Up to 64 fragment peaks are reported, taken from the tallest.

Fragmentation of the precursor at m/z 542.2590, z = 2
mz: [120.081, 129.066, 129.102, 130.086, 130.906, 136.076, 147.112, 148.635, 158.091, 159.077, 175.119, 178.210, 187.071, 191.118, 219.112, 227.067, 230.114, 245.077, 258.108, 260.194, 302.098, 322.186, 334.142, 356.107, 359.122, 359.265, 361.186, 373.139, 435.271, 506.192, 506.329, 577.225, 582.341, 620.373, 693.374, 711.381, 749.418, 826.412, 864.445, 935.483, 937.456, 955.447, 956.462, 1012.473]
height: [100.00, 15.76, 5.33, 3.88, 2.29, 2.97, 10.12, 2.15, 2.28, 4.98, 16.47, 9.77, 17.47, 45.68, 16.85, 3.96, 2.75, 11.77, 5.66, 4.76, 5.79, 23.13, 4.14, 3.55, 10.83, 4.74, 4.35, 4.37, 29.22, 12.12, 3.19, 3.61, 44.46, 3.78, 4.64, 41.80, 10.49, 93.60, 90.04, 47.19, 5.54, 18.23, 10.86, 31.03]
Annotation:
imm. F 120.081
b2+ 129.066
y1-NH3+ 158.091
GE-CO internal 159.077
y1+ 175.119
GE internal 187.071
ED-H2O internal 227.067
a3+ 230.114
ED internal 245.077
b3+ 258.108
GED internal 302.098
y2+ 322.186
b4+ 373.139
y3+ 435.271
y4+ 582.341
y5-H2O+ 693.374
y5+ 711.381
y6+ 826.412
y7+ 955.447
y8+ 1012.473
Top candidate: AGEDEFLFR, secure
Molecular formula: C49H70N12O16 | Calculated mass: 1082.5033 Da | Backbone bonds with an ion: 8 of 8 | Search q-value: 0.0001 | Precursor neutral mass: 1082.503 Da | Order not shown by the fragments: none

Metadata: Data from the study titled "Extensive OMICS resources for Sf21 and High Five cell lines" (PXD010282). The study's record names Spodoptera frugiperda and Trichoplusia ni. Sample conditions: strain: High Five; material: cells; extract: tryptic peptides, high pH reversed-phase prefractionated; method: MaxQuant Andromeda peak list, HCD FTMS. Protein digestion was performed with trypsin. Fragment m/z values are singly charged equivalents where a charge could be assigned, and as recorded otherwise.